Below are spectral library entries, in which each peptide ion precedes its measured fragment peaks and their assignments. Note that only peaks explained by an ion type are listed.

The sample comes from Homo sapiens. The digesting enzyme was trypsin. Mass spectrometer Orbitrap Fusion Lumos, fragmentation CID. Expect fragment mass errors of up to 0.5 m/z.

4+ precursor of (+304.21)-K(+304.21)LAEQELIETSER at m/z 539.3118
304.09:46 = y2;367.80:123 = y6²⁺;391.26:143 = y3;392.14:40 = y3 M+1
424.37:75 = y7²⁺;492.22:202 = y4;493.29:52 = y4 M+1;621.18:531 = y5
622.31:141 = y5 M+1;654.46:999 = b6²⁺;711.08:774 = b7²⁺;734.25:287 = y6
735.31:108 = y6 M+1;847.31:40 = y7
Posterior probability: 99%

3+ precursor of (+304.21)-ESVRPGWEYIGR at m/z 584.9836
388.75:798 = b4²⁺;434.17:265 = b1;489.18:347 = y8²⁺;508.14:484 = y4
521.19:148 = b2;567.15:209 = y9²⁺;619.25:130 = y5-H2O;620.39:146 = b3
623.39:814 = b8²⁺;637.09:217 = y5;660.31:799 = y11²⁺;704.94:678 = b9²⁺
759.32:193 = b4-NH3;761.34:551 = b10²⁺;789.90:999 = b11²⁺;977.36:585 = y8
978.33:281 = y8 M+1
Posterior probability: 99%

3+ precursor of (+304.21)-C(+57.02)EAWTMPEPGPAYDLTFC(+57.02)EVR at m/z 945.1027
563.12:109 = y4;665.29:65 = b3;685.93:92 = y11²⁺;710.27:62 = y5
762.89:999 = y13²⁺;876.10:864 = y15²⁺;952.38:97 = b5;1011.93:56 = b15²⁺
1039.45:64 = y8;1083.44:390 = b6;1084.39:184 = b6 M+1;1127.11:143 = b17-H2O²⁺
1202.63:80 = y9;1216.53:95 = b18²⁺;1309.50:407 = b8;1310.52:130 = b8 M+1
1330.58:104 = b20²⁺;1370.65:46 = y11;1524.58:92 = y13;1525.53:97 = y13 M+1
1750.60:66 = y15;1751.58:81 = y15 M+1
Posterior probability: 99%

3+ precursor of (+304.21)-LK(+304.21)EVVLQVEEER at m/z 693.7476
304.12:82 = y2;418.35:73 = b1;539.79:93 = b4²⁺;646.10:197 = b6²⁺
709.84:157 = b7²⁺;759.60:119 = b8²⁺;824.52:79 = b9²⁺;831.70:63 = y11²⁺
833.74:265 = b2-NH3;961.39:484 = b3-H2O;962.61:999 = b3-NH3;1001.50:94 = y8
Posterior probability: 99%

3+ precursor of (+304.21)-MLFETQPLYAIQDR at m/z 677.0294
290.00:68 = y2;413.16:175 = b4²⁺;418.16:274 = y3;436.20:44 = b1
463.90:570 = b5²⁺;488.18:761 = y8²⁺;531.24:138 = y4;532.24:42 = y4 M+1
549.17:112 = b2;550.14:51 = b2 M+1;552.28:72 = y9²⁺;576.28:99 = b7²⁺
602.23:346 = y5;603.11:103 = y5 M+1;633.03:275 = b8²⁺;696.39:181 = b3
697.40:63 = b3 M+1;714.52:357 = b9²⁺;749.72:244 = b10²⁺;765.29:220 = y6
766.21:86 = y6 M+1;806.52:333 = b11²⁺;825.36:428 = b4;826.43:147 = b4 M+1
878.34:45 = y7;926.34:54 = b5;975.45:999 = y8;976.51:574 = y8 M+1
1054.44:484 = b6;1055.54:272 = b6 M+1
Posterior probability: 99%